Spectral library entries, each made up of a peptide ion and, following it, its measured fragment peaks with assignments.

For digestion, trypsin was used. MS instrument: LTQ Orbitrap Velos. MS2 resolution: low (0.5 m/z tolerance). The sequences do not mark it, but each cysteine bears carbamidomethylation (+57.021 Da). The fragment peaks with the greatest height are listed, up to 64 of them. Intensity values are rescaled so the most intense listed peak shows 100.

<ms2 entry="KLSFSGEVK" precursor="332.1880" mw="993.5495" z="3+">
<productMz>320.54 326.23 432.25 288.12 282.18 476.29 260.20 325.44 224.68 268.11 519.26 412.32 216.65 246.16 314.35 375.25 433.28 366.11 322.39 301.48 477.28 323.38 273.23 321.29 259.22 313.25 563.34 129.13 424.86 147.06 324.17 467.63 362.63 120.03 315.20 357.37 316.27 242.18 251.21 292.98 302.25 326.95 377.32 309.34 480.29 411.59 366.82 312.39 296.14 501.28 185.08 171.08 368.10 306.32 173.14 310.50 520.39 304.17 286.19 238.87 130.04 311.33 518.35 517.25</productMz>
<RelativeIntensity>100 63 44 38 36 28 25 20 14 11 11 11 10 10 10 9 8 8 8 7 7 7 6 6 5 5 5 5 5 5 4 4 4 4 3 3 3 3 3 3 3 3 3 3 3 3 3 3 2 2 2 2 2 2 2 2 2 2 2 2 2 2 2 2</RelativeIntensity>
<label>"" "precursor-H2O^3+" "y4" "" "b5^2+" "b4" "y5^2+" "" "" "" "y5" "" "y4^2+" "y2" "" "y3" "y4 isotope" "" "" "" "b4 isotope" "" "" "" "" "" "b5" "" "" "y1" "" "" "" "imm F" "" "" "" "b2" "" "" "" "" "" "" "" "" "" "" "" "" "" "" "" "" "" "" "y5 isotope" "" "" "" "" "" "" ""</label>
</ms2>
How sure: 0.99

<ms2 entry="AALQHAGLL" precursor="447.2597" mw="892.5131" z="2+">
<productMz>650.43 437.60 762.47 376.30 438.37 416.42 429.15 651.42 243.18 751.49 436.60 381.81 428.15 215.17 552.40 458.41 367.83 430.08 439.39 638.45 649.41 434.28 435.29 412.06 424.46 403.35 510.41 402.45 341.12 373.09 521.37 571.44 411.03 321.21 417.50 592.38 390.47 410.15 401.41 506.40 563.85 431.10 763.48 553.45 433.14 432.04 245.20 345.36 779.44 218.19 419.46 666.43 632.46 454.41 423.56 413.15 440.35 459.34 384.30 395.51 256.21 722.48 316.08 375.13</productMz>
<RelativeIntensity>100 81 70 55 51 40 36 36 35 34 33 27 26 24 24 22 22 22 21 21 20 19 19 18 17 17 17 15 15 14 13 13 11 11 10 9 9 9 9 9 9 9 9 9 9 8 8 8 8 8 7 7 7 7 7 7 7 7 7 7 7 7 7 7</RelativeIntensity>
<label>"" "" "b8" "y7^2+" "" "" "" "" "" "y7" "" "" "" "" "" "" "" "" "" "y6" "b7" "" "" "y8^2+" "" "" "y5" "" "" "" "b5" "" "" "" "" "b6" "" "" "" "" "" "" "b8 isotope" "" "" "" "y2" "" "" "" "" "" "b7-NH3" "" "" "" "" "" "b4" "" "b3" "" "" ""</label>
</ms2>
How sure: 0.99